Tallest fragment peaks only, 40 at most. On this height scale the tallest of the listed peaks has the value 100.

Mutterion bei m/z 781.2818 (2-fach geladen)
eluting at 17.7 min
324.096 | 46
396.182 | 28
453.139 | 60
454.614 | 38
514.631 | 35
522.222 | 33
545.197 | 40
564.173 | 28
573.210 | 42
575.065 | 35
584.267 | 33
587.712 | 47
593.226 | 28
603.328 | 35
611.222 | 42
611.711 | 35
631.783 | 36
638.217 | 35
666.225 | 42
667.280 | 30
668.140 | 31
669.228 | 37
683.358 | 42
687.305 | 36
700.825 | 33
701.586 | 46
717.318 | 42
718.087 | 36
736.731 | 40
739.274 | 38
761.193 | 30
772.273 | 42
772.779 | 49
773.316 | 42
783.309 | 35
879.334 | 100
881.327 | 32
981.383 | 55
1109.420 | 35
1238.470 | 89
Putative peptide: C(cam)YEETPC(cam)ADEC(cam)K, 0.90
Formula: C61H92N16O26S3
Calculated mass: 1560.5531 Da
Error: -2.6 ppm
Cleavages seen: 3 of 11
Protein: trypsin (LOC113041663, A0A6P6J7B0)
Residues: 226-237
Observed mass: 1560.549 Da
Fragment matches: 879.334 (y7) | 1238.470 (y10) | 453.139 (b3) | 772.779 (precursor-NH3++) | 324.096 (b2) | 611.222 (y10-NH3++) | 772.273 (precursor-H2O++) | 1109.420 (y9) | 564.173 (b4-H2O)

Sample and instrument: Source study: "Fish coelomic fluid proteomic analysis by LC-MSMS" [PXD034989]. Digestion enzyme: trypsin. Spectra were acquired on timsTOF Pro.